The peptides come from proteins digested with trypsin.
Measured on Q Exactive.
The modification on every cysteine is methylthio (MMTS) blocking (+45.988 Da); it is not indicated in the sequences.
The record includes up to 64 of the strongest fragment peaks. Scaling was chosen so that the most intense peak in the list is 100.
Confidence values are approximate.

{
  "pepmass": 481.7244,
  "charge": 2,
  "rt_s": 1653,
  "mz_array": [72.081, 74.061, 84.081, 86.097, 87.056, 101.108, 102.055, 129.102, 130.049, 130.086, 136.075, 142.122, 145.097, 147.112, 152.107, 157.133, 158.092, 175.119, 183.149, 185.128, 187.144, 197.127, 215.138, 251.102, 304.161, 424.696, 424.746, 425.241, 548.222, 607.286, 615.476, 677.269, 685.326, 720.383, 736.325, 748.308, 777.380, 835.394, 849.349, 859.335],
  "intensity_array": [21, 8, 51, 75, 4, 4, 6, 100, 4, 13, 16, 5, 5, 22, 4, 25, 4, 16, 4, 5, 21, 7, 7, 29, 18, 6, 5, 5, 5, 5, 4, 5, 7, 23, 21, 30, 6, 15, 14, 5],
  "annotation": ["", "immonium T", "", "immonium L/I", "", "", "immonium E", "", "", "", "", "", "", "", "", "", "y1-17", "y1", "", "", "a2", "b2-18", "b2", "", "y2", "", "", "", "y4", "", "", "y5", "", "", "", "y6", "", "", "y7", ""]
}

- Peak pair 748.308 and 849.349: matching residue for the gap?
  The peaks are 101.041 apart, matching threonine (T) with residue mass 101.048.

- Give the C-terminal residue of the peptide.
  R = arginine.

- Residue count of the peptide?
  8 residues in total.

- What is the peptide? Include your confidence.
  {"LTAEEDER": 0.99}

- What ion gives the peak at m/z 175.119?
  You are looking at y1 at m/z 175.119, which corresponds to the last residue (R), charge 1+.

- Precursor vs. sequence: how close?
  Calc. m/z 481.7249, error -1.0 ppm.

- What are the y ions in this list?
  y1, y2, y4, y5, y6 and y7.